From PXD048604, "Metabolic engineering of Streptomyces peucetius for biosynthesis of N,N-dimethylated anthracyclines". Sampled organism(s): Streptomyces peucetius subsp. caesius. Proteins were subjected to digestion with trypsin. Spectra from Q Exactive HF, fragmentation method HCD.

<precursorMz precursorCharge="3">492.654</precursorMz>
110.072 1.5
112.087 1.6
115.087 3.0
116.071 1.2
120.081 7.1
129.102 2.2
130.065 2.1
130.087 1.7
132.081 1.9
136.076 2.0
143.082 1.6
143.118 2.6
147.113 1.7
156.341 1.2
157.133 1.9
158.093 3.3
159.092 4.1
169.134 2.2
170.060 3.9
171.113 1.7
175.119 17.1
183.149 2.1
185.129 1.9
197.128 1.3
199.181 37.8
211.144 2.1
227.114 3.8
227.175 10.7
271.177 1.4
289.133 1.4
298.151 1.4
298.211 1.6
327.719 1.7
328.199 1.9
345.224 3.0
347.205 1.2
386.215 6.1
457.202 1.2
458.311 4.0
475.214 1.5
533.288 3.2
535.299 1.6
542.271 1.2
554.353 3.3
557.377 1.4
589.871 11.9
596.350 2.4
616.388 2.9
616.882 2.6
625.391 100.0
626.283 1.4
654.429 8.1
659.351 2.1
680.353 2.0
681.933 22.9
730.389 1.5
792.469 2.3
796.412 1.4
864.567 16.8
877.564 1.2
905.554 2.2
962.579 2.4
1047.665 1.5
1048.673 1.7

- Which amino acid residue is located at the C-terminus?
  Arginine, symbol R.

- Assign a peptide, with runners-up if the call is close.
  LLAASRPLPVLGLR
How sure: 99%
Other candidates: -

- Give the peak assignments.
  y1 175.12, y3 345.22, y4 458.31, y5 557.38, y6 654.43, y6++ 327.72, y8 864.57, y10++ 554.35, y11++ 589.87, y12++ 625.39, y13++ 681.93, b2 227.18, b3 298.21, y1-NH3 158.09, y2-NH3 271.18, y3-NH3 328.20, y12-H2O++ 616.39, y12-NH3++ 616.88, a2 199.18, int. AA-CO 115.09, int. AA 143.08, int. LG-CO 143.12, int. LA-CO 157.13, int. PV-CO 169.13, int. LG 171.11, int. PL-CO 183.15, int. LA 185.13, int. PV 197.13, int. PL 211.14, int. AASR 386.22, R-NH3 immonium 112.09

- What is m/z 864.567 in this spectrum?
  The m/z 864.567 peak is y8, meaning the last 8 residues (PLPVLGLR), charge 1+.

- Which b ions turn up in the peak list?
  b2 and b3.

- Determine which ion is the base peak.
  The annotation at m/z 625.391 is y12++, which stands for the last 12 residues (AASRPLPVLGLR), charge 2+.